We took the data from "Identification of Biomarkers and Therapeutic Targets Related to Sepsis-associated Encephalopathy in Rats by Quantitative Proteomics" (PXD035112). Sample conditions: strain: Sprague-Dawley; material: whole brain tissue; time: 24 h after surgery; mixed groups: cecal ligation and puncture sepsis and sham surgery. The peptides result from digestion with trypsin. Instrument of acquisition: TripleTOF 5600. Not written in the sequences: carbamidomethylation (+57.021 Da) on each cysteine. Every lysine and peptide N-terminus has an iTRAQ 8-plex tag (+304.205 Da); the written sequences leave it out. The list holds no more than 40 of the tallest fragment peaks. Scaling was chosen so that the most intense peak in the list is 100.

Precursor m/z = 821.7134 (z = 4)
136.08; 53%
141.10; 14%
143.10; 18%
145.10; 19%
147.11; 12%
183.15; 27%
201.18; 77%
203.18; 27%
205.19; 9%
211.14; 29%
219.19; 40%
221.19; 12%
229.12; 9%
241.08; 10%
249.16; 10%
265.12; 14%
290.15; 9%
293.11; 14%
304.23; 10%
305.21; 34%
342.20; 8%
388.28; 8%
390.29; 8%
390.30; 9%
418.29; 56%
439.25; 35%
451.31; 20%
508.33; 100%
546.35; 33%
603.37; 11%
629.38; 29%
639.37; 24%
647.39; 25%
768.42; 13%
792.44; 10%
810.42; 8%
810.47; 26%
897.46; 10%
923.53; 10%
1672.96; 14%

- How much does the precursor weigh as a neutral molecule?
  Neutral mass = 4 × (m/z − 1.00728) = 3282.824 Da.

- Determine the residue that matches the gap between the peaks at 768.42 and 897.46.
  Gap 129.04: glutamate (E), residue mass 129.04.

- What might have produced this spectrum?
  IQTYLESTKPIIDLYEEMGK
Confidence in the match: confident, 99%
Could also be: none close

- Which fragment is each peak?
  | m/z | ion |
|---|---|
| 508.33 | y2 |
| 418.29 | b1 |
| 136.08 | imm. Y |
| 439.25 | PIID internal |
| 305.21 | cleaved tag |
| 546.35 | b2 |
| 211.14 | PI internal |
| 629.38 | b3-H2O |
| 183.15 | PI-CO internal |
| 810.47 | b4 |
| 647.39 | b3 |
| 639.37 | y3 |
| 451.31 | y1 |
| 1672.96 | b9 |
| 293.11 | YE internal |
| 265.12 | TY internal |
| 768.42 | y4 |
| 923.53 | b5 |
| 792.44 | b4-H2O |
| 897.46 | y5 |
| 229.12 | ID internal |
| 390.30 | a1 |
| 342.20 | IID internal |